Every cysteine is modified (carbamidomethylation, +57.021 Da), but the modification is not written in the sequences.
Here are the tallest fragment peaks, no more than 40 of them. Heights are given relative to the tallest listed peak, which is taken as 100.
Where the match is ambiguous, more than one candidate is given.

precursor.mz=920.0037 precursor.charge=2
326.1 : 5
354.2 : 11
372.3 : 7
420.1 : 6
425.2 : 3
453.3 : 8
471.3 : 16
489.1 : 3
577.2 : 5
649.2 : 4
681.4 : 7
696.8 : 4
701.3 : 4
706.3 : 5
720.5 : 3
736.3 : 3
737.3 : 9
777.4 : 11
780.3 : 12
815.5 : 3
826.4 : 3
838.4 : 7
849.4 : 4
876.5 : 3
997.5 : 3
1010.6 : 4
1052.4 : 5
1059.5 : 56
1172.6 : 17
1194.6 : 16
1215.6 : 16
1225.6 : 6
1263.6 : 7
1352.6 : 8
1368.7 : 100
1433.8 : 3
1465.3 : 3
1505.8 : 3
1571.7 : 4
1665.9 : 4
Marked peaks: 354.2 b3-H2O; 372.3 b3; 453.3 b4-H2O; 471.3 b4; 649.2 b6-H2O; 736.3 y6; 780.3 b7; 849.4 y7; 1059.5 y9; 1172.6 y10; 1263.6 b11; 1368.7 y12; 1433.8 b13
Match: EELVPVLPLICGLACR
Assignment confidence: 99%
Molecular formula: C81H139N21O23S2; Intensity explained: 62%; Bonds covered: 8 of 15; Measured neutral mass: 1837.993 Da

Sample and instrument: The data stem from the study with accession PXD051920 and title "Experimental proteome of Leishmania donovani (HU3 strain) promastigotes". The sample was prepared from Leishmania donovani. Recorded for this sample: strain: HU3; material: promastigote cells; time: mid-logarithmic growth phase; medium: RPMI with 10% fetal bovine serum and hemin. Enzyme used for proteolysis: trypsin. MS used: LTQ Orbitrap Velos. Expect fragment mass errors of up to 0.5 m/z.